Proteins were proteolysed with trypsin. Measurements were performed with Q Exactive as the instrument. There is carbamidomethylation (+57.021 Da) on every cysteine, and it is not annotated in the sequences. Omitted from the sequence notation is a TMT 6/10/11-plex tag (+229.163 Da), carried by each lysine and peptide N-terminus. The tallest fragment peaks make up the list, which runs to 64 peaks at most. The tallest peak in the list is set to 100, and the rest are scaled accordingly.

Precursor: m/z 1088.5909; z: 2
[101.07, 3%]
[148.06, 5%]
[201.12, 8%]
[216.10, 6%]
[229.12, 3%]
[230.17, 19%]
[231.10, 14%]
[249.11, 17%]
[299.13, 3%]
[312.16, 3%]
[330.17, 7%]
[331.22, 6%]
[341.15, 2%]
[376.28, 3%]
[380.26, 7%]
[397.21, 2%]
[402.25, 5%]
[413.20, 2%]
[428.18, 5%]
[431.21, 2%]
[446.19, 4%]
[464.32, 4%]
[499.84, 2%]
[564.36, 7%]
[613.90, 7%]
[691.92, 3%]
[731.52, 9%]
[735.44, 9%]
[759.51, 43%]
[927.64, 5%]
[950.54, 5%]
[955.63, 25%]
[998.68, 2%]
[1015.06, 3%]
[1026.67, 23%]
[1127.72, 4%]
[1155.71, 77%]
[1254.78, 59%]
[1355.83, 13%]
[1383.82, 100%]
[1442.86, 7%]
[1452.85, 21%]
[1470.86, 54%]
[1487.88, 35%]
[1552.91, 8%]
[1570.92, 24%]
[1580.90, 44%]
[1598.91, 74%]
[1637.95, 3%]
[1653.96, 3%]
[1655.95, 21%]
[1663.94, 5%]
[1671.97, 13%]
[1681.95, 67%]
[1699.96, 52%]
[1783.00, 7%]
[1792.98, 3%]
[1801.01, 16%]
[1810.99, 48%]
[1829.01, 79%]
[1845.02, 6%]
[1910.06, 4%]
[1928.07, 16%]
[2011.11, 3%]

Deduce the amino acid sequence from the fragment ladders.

The neutral mass calculated from the precursor m/z 1088.5909 and charge 2+ is 2175.167 Da.

The b series goes from the N-terminus, and its starting value is a proton (1.007):
b1 331.22: +330.21 = T with the terminal +229.16
b2 402.25: +71.03 = A
b3 759.51: +357.26 = K(+229.16)
b5 955.63: +196.12 = possibly P + V (order not shown)
b6 1026.67: +71.04 = A
b7 1155.71: +129.04 = E
b8 1254.78: +99.07 = V
b9 1383.82: +129.04 = E
b10 1470.86: +87.04 = S
b11 1598.91: +128.05 = Q
b12 1699.96: +101.05 = T
b13 1829.01: +129.05 = E
b14 1928.07: +99.06 = V
From the end of the b ladder to the whole peptide (MH+, less water): 230.09 = possibly E + T, or M + V (order not shown)

That gives TAK[196.12]AEVESQTEV[230.09]; these steps do not settle the rest.

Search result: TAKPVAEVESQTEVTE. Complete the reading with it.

The gap of 196.12 is PV, calculated 196.121.
The gap of 230.09 is TE, calculated 230.090.
Whole peptide: calculated 2175.168 Da, measured 2175.167.

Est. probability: 99%
Interpreted peaks:
101.07,immonium Q
148.06,y1+
201.12,internal-VT
216.10,internal-SQ
229.12,internal-EV
230.17,whole tag
231.10,y2-H2O+
249.11,y2+
330.17,y3-H2O+
331.22,b1+
397.21,internal-PVAE
402.25,b2+
431.21,internal-TEVT
446.19,internal-ESQT
731.52,a3+
759.51,b3+
927.64,a5+
955.63,b5+
998.68,a6+
1015.06,b15++
1026.67,b6+
1127.72,a7+
1155.71,b7+
1254.78,b8+
1355.83,a9+
1383.82,b9+
1442.86,a10+
1452.85,b10-H2O+
1470.86,b10+
1570.92,a11+
1580.90,b11-H2O+
1598.91,b11+
1671.97,a12+
1681.95,b12-H2O+
1699.96,b12+
1801.01,a13+
1810.99,b13-H2O+
1829.01,b13+
1910.06,b14-H2O+
1928.07,b14+
2011.11,b15-H2O+